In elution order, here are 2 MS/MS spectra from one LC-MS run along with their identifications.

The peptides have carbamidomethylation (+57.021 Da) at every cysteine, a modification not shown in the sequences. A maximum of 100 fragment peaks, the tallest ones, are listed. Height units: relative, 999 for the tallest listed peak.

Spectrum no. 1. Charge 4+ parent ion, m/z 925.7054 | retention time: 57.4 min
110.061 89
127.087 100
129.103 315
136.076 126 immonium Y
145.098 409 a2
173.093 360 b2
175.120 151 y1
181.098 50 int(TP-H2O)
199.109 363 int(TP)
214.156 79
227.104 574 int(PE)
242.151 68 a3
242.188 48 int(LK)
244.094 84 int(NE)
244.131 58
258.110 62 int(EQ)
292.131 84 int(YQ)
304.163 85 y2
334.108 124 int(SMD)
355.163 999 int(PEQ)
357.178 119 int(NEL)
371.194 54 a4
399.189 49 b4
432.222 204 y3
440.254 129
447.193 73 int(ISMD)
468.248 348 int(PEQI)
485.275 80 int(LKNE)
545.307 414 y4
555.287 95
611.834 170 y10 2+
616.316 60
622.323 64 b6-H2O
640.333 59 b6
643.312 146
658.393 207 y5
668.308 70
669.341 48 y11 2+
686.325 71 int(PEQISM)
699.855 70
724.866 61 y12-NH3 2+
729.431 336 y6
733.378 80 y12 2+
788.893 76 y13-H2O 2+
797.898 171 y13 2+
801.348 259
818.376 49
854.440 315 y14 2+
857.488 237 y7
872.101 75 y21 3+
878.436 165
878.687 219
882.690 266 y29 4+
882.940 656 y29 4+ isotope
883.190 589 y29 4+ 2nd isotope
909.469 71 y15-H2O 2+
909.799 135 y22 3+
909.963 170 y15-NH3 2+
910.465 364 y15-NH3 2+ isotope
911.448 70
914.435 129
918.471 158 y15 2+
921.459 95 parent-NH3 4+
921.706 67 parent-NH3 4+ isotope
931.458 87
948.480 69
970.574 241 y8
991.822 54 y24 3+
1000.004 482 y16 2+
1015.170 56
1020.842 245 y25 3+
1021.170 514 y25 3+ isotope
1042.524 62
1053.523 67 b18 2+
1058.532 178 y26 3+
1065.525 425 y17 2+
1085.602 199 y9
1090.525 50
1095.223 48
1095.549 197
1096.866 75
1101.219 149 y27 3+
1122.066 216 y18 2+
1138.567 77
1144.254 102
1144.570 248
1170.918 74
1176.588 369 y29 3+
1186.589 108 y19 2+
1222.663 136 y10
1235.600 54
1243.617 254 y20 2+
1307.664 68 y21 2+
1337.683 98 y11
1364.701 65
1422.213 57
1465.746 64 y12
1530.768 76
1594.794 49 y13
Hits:
1. ATPEQISMDLKNELMYQLEQDHDLQAILQER (99%)
Calculated mass: 3698.7920 Da
Mass error: +0.1 ppm
Explained intensity: 79%
Taxon: Homo sapiens
Stretches of unproven order: A1-T2, P3-E4, M8-D9

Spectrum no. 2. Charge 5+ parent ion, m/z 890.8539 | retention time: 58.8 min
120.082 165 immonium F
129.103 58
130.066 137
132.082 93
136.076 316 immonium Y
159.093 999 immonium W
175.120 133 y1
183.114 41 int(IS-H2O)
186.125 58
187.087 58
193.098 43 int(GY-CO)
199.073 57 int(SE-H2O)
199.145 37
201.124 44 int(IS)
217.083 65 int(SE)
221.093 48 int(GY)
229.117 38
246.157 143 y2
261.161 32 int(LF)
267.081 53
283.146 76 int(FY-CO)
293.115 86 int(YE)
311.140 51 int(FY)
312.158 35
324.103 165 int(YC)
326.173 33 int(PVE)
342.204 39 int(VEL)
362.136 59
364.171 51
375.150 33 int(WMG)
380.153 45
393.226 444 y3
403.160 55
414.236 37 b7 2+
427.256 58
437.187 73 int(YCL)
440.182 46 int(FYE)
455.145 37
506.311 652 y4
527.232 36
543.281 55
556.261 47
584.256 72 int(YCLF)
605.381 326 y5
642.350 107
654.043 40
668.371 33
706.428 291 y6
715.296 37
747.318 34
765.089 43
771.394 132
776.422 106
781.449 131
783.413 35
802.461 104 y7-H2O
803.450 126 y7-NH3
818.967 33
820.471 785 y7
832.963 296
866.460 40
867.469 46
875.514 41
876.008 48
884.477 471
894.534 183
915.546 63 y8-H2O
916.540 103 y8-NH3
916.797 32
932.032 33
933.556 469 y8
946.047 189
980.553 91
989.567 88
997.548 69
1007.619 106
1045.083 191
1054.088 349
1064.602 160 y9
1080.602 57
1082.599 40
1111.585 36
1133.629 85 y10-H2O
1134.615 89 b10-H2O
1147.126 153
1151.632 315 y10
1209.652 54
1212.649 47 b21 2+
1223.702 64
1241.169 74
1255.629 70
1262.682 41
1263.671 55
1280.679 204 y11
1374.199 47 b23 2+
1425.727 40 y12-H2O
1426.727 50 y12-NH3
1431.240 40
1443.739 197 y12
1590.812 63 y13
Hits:
1. KVEEVELPVEKVDIIISEWMGYCLFYESMLNTVIFAR (90%)
Calculated mass: 4449.2350 Da
Mass error: -0.4 ppm
Explained intensity: 61%
Taxon: Homo sapiens
Stretches of unproven order: K1-L7, P8-G21, Y22-C23

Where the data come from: Sample species: Homo sapiens. Fragmentation technique: HCD.